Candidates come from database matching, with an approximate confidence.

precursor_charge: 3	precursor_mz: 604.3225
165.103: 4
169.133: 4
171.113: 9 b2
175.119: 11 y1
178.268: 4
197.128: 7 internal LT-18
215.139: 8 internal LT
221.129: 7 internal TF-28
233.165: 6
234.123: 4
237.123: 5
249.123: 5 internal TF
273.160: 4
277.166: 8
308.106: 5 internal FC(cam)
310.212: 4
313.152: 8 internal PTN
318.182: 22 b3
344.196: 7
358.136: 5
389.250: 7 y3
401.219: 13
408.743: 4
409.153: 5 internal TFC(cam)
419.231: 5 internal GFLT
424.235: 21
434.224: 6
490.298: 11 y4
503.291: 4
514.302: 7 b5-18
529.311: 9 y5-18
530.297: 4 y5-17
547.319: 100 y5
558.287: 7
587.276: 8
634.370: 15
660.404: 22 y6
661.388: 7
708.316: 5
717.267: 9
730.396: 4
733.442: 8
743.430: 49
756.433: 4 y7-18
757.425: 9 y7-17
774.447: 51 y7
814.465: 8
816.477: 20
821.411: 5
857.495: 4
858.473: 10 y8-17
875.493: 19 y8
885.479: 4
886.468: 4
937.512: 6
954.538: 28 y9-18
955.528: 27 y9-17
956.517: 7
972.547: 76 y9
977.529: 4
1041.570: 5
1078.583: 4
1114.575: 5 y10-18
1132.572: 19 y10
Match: LGFLTFC(cam)PTNLGTTIR
Probability correct: 0.98
Runners-up: none
Chemical formula: C82H131N21O23S | Calculated mass: 1809.9447 Da | Explained intensity: 64% | Bonds covered: 11 of 15 | Precursor neutral mass: 1809.946 Da | Order not fixed by the main ion series: L1-G2, L4-F6, T14-I15

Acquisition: Experimental condition: organism: Cuerna striata; material: spermatostyles (pooled from several males); extract: SDS-PAGE gel slice, in-gel tryptic digest; fraction: gel slice 2. Proteins were digested with trypsin. What were the spectra measured on? Orbitrap Fusion Lumos.